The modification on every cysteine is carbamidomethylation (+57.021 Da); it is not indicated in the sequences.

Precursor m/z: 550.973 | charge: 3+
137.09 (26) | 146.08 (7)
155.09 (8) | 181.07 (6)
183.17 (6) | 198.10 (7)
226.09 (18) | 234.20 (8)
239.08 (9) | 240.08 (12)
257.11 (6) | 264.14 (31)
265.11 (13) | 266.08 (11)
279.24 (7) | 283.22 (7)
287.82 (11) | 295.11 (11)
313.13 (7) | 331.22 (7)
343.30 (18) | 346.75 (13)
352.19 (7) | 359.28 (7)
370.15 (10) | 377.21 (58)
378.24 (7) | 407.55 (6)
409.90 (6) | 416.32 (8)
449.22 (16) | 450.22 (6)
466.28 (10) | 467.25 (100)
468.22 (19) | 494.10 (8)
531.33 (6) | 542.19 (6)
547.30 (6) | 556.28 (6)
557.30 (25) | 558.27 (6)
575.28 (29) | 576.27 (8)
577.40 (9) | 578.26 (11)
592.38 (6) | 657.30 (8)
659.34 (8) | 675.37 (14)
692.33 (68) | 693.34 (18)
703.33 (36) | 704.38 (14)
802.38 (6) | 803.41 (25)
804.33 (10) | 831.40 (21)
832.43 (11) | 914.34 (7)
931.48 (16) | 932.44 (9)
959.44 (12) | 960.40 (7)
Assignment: R[Label:13C(6)15N(4)]PLPTQQQPQPSQK[Label:13C(6)15N(2)]
Posterior probability: 0.99
Also possible: -
Modifications: a heavy SILAC label on R1 and a heavy SILAC label on K14
Share of listed intensity explained: 65%
Bonds covered: 10 of 13
Protein match: CXXC-type zinc finger protein 1 (CXXC1, Q9P0U4)
Protein positions: 237-250
Species: Homo sapiens
Measured neutral mass: 1649.897 Da
Order not fixed by the main ion series: R1-P2, P4-T5, P9-Q10
Ion assignments: 137.09 y1-H2O, 155.09 y1, 234.20 y4++, 264.14 b2, 283.22 y2, 346.75 y6++, 359.28 b3-H2O, 370.15 y3, 377.21 b3, 378.24 b3 13C, 416.32 b7++, 449.22 y4-H2O, 467.25 y4, 468.22 y4 13C, 547.30 a5, 557.30 b5-H2O, 575.28 b5, 576.27 b5 13C, 578.26 y5-NH3, 675.37 a6 or y6-NH3, 692.33 y6, 693.34 y6 13C, 703.33 b6, 704.38 b6 13C, 802.38 y7-H2O, 831.40 b7, 832.43 b7 13C, 959.44 b8, 960.40 b8 13C

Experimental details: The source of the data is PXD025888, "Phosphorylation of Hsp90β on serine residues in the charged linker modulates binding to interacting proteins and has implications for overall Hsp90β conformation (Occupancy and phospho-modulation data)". Origin (species): Homo sapiens. Spectrometer: Orbitrap Fusion. Fragment m/z values are accurate only to about 0.5.